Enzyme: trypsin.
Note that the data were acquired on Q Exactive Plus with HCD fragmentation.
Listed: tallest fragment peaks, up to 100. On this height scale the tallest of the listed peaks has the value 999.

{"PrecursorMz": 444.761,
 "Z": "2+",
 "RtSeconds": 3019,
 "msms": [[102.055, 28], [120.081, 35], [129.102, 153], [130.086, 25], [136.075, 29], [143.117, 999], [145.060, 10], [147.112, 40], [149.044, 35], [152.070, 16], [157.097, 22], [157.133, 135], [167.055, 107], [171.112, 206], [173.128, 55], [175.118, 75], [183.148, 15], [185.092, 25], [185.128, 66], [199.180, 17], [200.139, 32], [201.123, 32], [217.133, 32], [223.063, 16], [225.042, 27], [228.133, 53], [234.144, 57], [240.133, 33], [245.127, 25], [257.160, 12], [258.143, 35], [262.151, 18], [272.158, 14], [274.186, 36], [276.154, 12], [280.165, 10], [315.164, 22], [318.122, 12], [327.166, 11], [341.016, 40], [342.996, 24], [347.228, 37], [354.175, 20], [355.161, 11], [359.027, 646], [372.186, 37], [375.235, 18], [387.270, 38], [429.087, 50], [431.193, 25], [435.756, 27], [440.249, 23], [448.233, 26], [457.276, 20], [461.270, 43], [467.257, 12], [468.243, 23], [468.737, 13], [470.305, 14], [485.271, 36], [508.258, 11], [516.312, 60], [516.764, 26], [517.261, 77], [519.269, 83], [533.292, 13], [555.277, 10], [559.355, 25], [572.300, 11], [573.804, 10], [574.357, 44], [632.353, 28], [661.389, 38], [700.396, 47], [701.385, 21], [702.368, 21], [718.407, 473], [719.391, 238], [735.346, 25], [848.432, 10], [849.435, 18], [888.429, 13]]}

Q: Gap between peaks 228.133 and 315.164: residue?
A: Spacing 87.031 -> serine (S), residue mass 87.032.

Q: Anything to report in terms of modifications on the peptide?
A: No, there is none to report.

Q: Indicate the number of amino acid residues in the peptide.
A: Its length is 9 residues.

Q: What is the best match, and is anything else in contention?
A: {"GIGSLNLSK": "99%"}

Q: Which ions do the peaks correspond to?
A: y1-H2O+ 129.102, y1-NH3+ 130.086, a2+ 143.117, internal-GS 145.060, y1+ 147.112, b2+ 171.112, internal-SL-CO 173.128, a3+ 200.139, internal-SL 201.123, b3+ 228.133, y2+ 234.144, internal-IGS-H2O 240.133, internal-IGS 258.143, b4+ 315.164, y3+ 347.228, internal-GSLN 372.186, prec-H2O++ 435.756, y4+ 461.270, y5+ 574.357, y6+ 661.389, y7-H2O+ 700.396, y7-NH3+ 701.385, y7+ 718.407

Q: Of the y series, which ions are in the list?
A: y1, y2, y3, y4, y5, y6 and y7.

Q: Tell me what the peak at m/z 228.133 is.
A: The m/z 228.133 peak is b3+, meaning the first 3 residues (GIG), charge 1+.

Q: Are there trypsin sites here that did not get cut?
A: None present.

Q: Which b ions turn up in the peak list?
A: b2, b3 and b4.